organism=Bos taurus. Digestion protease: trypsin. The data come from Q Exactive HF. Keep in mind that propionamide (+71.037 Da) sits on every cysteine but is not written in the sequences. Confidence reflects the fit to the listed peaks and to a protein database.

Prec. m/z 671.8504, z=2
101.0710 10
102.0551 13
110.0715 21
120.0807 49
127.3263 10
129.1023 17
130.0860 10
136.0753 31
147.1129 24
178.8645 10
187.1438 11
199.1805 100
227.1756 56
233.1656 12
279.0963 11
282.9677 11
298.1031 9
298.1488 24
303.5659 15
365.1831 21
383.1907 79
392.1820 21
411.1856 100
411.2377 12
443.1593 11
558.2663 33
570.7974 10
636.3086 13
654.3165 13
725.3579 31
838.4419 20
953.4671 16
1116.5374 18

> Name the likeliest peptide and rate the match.
LLYDLADQLHAA (very high, 99%)

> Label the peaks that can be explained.
| m/z | ion |
|---|---|
| 101.0710 | imm(Q) |
| 110.0715 | imm(H) |
| 136.0753 | imm(Y) |
| 199.1805 | a2 |
| 227.1756 | b2 |
| 279.0963 | int(YD) |
| 298.1488 | y3 |
| 392.1820 | int(LYD) |
| 411.2377 | y4 |
| 636.3086 | y6-H2O |
| 654.3165 | y6 |
| 725.3579 | y7 |
| 838.4419 | y8 |
| 953.4671 | y9 |
| 1116.5374 | y10 |

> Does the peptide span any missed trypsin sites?
It has none.

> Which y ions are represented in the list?
y3, y4, y6, y7, y8, y9 and y10.

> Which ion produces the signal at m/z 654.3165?
The identity of the m/z 654.3165 peak is y6: the last 6 residues (DQLHAA), charge 1+.